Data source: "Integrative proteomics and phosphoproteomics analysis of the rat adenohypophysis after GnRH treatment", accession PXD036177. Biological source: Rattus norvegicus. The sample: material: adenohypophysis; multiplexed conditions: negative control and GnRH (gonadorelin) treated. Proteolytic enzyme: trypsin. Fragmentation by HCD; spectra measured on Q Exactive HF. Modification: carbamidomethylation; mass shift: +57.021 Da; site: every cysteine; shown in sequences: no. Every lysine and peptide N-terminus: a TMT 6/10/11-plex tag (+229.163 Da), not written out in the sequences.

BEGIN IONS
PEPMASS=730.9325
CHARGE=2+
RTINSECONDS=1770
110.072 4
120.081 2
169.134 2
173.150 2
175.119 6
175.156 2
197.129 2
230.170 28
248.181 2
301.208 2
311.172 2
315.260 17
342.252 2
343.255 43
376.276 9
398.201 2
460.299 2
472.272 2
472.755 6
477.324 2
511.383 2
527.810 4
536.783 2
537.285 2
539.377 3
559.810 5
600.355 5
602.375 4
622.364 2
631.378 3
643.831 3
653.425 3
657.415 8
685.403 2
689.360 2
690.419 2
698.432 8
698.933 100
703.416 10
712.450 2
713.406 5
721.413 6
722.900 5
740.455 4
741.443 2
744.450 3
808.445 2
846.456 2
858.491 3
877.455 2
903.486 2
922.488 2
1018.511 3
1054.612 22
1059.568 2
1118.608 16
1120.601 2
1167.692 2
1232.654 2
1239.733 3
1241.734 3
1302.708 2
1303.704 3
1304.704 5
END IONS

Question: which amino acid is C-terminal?
Lysine, symbol K.

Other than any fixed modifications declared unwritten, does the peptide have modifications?
Yes, namely oxidation on M7.

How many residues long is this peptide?
Number of residues: 9.

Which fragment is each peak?
- 376.28: y1 +K
- 477.32: y2 +T
- 721.41: y4 +PM[Oxidation]
- 808.45: y5 +S
- 922.49: y6 +N
- 1118.61: y8 +PV
- 559.81: y8^2+
- 343.26: b1 +L
- 539.38: b3 +PV
- 653.43: b4 +N
- 740.46: b5 +S
- 460.30: y2-17
- 657.42: y4-64
- 744.45: y5-64
- 858.49: y6-64
- 1054.61: y8-64
- 527.81: y8-64^2+
- 315.26: a1
- 511.38: a3
- 698.93: precursor-64^2+
- 311.17: internal-PVN
- 398.20: internal-PVNS
- 230.17: cleaved tag

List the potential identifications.
LPVNSPM[Oxidation]TK
Confidence: 0.90
Alternative assignments: LPVNSP[Oxidation]MTK, 0.10
Same sequence; the site is what is uncertain.

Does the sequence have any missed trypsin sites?
None were missed.

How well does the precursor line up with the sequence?
Taking 730.9310 as the calculated m/z, the error equals +2.1 ppm.

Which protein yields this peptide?
Chromogranin-A (Chga, P10354), residues 19 to 27.

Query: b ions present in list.
b1, b3, b4 and b5.